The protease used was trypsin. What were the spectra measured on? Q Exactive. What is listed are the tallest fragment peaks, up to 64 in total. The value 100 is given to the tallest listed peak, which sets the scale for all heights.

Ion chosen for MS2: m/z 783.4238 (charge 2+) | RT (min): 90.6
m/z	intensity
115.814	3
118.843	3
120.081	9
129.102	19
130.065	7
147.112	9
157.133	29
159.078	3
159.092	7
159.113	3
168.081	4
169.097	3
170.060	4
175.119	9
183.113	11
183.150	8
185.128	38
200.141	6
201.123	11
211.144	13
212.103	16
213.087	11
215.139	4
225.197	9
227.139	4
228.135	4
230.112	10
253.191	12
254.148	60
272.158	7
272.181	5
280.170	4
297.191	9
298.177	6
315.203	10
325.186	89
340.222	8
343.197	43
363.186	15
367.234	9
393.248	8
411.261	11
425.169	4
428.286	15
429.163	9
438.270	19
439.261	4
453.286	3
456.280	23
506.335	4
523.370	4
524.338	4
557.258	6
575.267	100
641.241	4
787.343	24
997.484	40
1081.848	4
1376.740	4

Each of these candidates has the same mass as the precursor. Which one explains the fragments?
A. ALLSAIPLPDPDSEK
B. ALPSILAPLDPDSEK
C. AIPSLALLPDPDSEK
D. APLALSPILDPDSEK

ALLSAIPLPDPDSEK (A). Matched ions (b and y): 7 for A, 4 for B, 5 for C and 4 for D.

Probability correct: 98%
Assignments: 129.102 -> y1-H2O, 147.112 -> y1, 157.133 -> a2, 185.128 -> b2, 254.148 -> internal LSA-H2O, 272.158 -> internal LSA, 363.186 -> y3, 367.234 -> b4-H2O, 425.169 -> internal PDPD, 428.286 -> a5, 429.163 -> internal PDSE, 438.270 -> b5-H2O, 456.280 -> b5, 557.258 -> y5-H2O, 575.267 -> y5, 641.241 -> internal PDPDSE, 787.343 -> y7, 997.484 -> y9